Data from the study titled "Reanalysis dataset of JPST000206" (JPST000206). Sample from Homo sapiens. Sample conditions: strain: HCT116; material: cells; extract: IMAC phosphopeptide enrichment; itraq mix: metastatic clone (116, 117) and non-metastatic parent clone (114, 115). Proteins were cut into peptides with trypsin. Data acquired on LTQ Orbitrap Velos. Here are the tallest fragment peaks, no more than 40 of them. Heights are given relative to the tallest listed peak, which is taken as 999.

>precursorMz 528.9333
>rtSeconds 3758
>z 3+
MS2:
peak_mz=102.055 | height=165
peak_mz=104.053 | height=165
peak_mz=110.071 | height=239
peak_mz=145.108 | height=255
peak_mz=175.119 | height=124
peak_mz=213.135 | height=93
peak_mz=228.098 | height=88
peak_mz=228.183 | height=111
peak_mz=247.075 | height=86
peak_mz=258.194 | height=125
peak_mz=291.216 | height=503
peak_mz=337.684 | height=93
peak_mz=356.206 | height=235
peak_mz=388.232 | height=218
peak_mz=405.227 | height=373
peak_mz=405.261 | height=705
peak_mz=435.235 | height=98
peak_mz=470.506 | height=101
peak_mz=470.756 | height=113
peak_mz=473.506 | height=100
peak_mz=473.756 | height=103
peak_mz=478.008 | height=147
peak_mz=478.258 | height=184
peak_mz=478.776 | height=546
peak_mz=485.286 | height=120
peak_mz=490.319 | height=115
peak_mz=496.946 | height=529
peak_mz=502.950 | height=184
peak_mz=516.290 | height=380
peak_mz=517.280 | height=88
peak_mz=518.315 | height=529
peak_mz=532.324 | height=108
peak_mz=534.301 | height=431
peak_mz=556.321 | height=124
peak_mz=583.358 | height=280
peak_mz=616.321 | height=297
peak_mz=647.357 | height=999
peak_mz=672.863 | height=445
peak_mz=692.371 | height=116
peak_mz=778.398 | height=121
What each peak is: y1 291.22; y2 405.26; y3 534.30; y5 692.37; b1 258.19; b2 405.23; b3 518.32; b4 647.36; b5 778.40; y2-NH3 388.23; y3-H2O 516.29; y3-NH3 517.28; y5-H2O++ 337.68; b4-CH4SO 583.36; a3 490.32; int MD 247.08; immonium E 102.06; immonium M 104.05; intact tag 145.11
Rank 1: [iTRAQ4plex]-LM[Oxidation]IEMDGTENK[iTRAQ4plex] 0.99
Modified residues: an iTRAQ 4-plex tag on the N-terminus, oxidation on M2 and an iTRAQ 4-plex tag on K11 | Theoretical neutral mass: 1583.7779 Da | Precursor mass error: +0.1 ppm | Protein match: Alpha-enolase (ENO1, P06733) | Location: 93-103 | Organism: Homo sapiens | Observed mass: 1583.778 Da